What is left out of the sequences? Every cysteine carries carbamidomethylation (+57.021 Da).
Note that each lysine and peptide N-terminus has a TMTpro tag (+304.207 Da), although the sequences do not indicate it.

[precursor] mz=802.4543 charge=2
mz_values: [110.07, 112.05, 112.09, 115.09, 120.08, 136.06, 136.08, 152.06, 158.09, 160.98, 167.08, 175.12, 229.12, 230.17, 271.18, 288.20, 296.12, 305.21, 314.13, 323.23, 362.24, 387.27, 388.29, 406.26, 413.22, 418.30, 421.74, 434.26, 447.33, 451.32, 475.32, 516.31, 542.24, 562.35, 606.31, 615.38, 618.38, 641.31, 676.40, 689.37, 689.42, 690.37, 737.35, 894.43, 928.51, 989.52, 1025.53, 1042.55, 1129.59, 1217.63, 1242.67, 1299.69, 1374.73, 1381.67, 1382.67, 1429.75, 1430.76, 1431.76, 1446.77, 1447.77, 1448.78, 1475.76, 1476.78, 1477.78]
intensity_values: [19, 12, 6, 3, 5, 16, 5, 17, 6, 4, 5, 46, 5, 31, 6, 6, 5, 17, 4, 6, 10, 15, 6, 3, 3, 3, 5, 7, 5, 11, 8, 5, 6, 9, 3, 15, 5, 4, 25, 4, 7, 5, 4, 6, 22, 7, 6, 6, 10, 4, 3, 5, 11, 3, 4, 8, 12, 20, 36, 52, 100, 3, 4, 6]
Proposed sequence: GLSNPSEVEVLR
Confidence in the match: 99%
PTMs: only the fixed ones; Calculated monoisotopic mass: 1602.8902 Da; Explained intensity: 35%; Bond coverage: 9 of 11; Protein match: Retinoic acid receptor RXR-beta (RXRB, P28702); Species: Homo sapiens; Neutral mass: 1602.894 Da
Annotation: y1 at 175.12; y2 at 288.20; y3 at 387.27; y4 at 516.31; y5 at 615.38; y8 at 928.51; y9 at 1042.55; y10 at 1129.59; y11 at 1242.67; b1 at 362.24; b2 at 475.32; b3 at 562.35; b4 at 676.40; b7 at 989.52; b9 at 1217.63; y1-NH3 at 158.09; y2-NH3 at 271.18; y9-NH3 at 1025.53; a2 at 447.33; int(PSE-H2O) at 296.12; int(PSE) at 314.13; int(PSEVE) at 542.24; int(PSEVEV) at 641.31; imm(R-NH3) at 112.09; tag ion at 305.21

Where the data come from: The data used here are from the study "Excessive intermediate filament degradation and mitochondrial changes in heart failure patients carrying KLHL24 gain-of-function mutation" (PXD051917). Sample organism: Homo sapiens. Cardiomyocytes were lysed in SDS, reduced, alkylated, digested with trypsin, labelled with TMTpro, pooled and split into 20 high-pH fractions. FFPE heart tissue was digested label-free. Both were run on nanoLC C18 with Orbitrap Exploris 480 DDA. The proteins were cleaved with trypsin. Instrument and fragmentation method: Orbitrap Exploris 480, HCD.